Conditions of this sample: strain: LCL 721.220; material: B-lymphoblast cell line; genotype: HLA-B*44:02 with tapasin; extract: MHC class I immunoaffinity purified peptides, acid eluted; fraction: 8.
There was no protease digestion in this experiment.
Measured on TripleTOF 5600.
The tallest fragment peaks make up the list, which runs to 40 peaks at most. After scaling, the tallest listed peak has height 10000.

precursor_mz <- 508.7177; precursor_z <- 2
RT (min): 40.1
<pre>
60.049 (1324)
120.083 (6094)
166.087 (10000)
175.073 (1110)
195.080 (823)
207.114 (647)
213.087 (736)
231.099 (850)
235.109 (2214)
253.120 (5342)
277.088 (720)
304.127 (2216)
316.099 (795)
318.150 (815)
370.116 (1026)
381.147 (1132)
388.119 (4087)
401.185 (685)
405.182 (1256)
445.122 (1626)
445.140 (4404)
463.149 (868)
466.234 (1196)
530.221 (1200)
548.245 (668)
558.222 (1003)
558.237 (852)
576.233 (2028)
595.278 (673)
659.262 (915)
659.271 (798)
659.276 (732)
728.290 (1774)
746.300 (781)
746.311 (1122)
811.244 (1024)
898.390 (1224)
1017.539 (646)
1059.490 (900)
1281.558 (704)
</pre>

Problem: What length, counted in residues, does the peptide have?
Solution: Residues: 9.

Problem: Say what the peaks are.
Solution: 166.087 is y1; 253.120 is y2; 463.149 is b4; 576.233 is b5; 235.109 is y2-H2O; 388.119 is b3-H2O; 445.140 is b4-H2O; 558.222 is b5-H2O; 659.271 is b6-H2O; 746.300 is b7-H2O; 231.099 is a2; 175.073 is int. SS; 318.150 is int. M(ox)GL; 120.083 is Imm-F

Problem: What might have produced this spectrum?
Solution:
1) EEM(ox)GLTSSF, probability 99%

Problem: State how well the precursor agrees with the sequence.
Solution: The theoretical m/z is 508.7157, which gives an error of +4.0 ppm.